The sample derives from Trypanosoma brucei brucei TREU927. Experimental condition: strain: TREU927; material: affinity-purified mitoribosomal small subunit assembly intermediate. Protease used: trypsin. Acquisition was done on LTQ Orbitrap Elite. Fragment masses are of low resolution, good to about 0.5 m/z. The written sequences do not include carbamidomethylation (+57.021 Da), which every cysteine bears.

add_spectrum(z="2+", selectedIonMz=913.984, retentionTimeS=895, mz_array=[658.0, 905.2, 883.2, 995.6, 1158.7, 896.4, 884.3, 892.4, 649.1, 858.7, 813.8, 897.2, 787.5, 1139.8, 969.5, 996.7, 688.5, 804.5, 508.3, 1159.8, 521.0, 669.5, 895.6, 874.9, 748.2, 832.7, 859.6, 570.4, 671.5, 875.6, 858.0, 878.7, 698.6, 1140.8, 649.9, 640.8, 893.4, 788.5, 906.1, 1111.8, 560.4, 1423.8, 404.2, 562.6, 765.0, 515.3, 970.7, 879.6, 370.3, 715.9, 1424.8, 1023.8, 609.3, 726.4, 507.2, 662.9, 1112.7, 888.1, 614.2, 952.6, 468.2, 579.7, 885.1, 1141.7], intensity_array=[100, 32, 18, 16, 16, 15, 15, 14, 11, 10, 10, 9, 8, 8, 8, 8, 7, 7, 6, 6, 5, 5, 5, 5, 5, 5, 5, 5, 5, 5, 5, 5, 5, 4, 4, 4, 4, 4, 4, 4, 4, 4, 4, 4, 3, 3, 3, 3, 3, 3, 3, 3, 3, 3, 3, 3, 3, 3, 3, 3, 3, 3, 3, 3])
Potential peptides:
- LANVDRYHAVQGVAGTR | 99%
Cleavages seen: 9 of 16
Protein match: Uncharacterized protein (Tb08.29O9.64, Q580I0)
Residues: 89-105
Precursor neutral mass: 1825.953 Da
Order not fixed by the main ion series: L1-N3, V4-D5, G12-V13, A14-R17
Annotation:
mz,ion
370.3,a4
404.2,y4
560.4,y6
649.1,y12-H2O++
658.0,y12++
669.5,b6
671.5,y7-NH3
688.5,y7
765.0,y14++
787.5,y8
788.5,y8 13C
804.5,a7
858.7,y9
859.6,y9 13C
905.2,precursor-H2O++
952.6,b8-NH3
969.5,b8
970.7,b8 13C
995.6,y10
996.7,y10 13C
1139.8,b10
1158.7,y11
1159.8,y11 13C
1423.8,b13
1424.8,b13 13C